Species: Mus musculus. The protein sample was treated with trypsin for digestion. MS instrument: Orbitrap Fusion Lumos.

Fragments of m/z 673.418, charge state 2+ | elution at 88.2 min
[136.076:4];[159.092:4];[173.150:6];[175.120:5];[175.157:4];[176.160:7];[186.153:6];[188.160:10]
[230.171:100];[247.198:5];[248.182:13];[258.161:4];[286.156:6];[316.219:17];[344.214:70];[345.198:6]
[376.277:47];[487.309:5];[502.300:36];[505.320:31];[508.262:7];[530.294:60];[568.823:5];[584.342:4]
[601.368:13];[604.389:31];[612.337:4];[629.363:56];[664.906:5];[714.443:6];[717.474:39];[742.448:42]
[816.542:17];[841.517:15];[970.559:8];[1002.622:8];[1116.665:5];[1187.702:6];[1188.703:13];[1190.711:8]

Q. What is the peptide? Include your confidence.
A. {"[TMT6plex]-NWVLVEK[TMT6plex]": "almost certain"}

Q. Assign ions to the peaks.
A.
159.092 Imm-W
230.171 whole tag
258.161 internal-WV-CO
286.156 internal-WV
316.219 a1
344.214 b1
376.277 y1
487.309 y2-H2O
502.300 a2
505.320 y2
530.294 b2
601.368 a3
604.389 y3
612.337 b3-NH3
629.363 b3
664.906 parent-NH3²⁺
717.474 y4
742.448 b4
816.542 y5
841.517 b5
970.559 b6
1002.622 y6

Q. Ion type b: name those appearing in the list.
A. b1, b2, b3, b4, b5 and b6.

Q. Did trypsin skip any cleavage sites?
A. No missed cleavages.